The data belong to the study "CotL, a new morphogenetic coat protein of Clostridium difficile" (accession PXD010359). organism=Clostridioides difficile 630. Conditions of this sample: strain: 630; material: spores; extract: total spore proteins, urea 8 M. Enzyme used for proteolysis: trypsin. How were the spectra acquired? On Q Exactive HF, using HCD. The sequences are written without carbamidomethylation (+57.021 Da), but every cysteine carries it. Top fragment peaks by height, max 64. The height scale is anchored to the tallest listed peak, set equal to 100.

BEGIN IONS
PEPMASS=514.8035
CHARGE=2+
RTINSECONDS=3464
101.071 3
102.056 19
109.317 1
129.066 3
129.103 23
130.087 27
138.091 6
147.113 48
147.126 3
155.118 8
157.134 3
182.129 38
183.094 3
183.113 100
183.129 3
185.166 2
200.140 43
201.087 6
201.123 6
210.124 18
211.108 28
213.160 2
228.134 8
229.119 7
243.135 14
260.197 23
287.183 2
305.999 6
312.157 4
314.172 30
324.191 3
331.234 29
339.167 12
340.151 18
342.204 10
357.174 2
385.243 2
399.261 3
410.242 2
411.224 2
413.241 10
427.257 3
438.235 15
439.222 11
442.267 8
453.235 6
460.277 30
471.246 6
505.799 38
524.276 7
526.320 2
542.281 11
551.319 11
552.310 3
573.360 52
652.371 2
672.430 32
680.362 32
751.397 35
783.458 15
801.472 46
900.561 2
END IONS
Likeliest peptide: QVEVLEAIK
Confidence: confident
Not ruled out: none
Mods: none
Chemical formula: C46H81N11O15
Theoretical neutral mass: 1027.5914 Da
Backbone bonds with an ion: 7 of 8
Protein's organism: Clostridioides difficile
Observed mass: 1027.592 Da
Residues the ladder does not order: Q1-V2
Annotated peaks: y1 147.113 | y2 260.197 | y3 331.234 | y4 460.277 | y5 573.360 | y5++ 287.183 | y6 672.430 | y7 801.472 | b2 228.134 | b3 357.174 | y1-H2O 129.103 | y1-NH3 130.087 | y4-H2O 442.267 | y7-H2O 783.458 | b2-H2O 210.124 | b2-NH3 211.108 | b3-H2O 339.167 | b3-NH3 340.151 | b4-H2O 438.235 | b4-NH3 439.222 | b5-H2O 551.319 | b6-H2O 680.362 | b7-H2O 751.397 | a1 101.071 | a2 200.140 | precursor-H2O++ 505.799 | int(VL-CO) 185.166 | int(EA) 201.087 | int(VE-CO) 201.123 | int(VL) 213.160 | int(VE) 229.119 | int(LE) 243.135 | int(LEA) 314.172 | int(EVL-H2O) 324.191 | int(EVL) 342.204 | int(VLEA) 413.241 | int(LEAI) 427.257 | int(EVLE) 471.246 | immonium E 102.056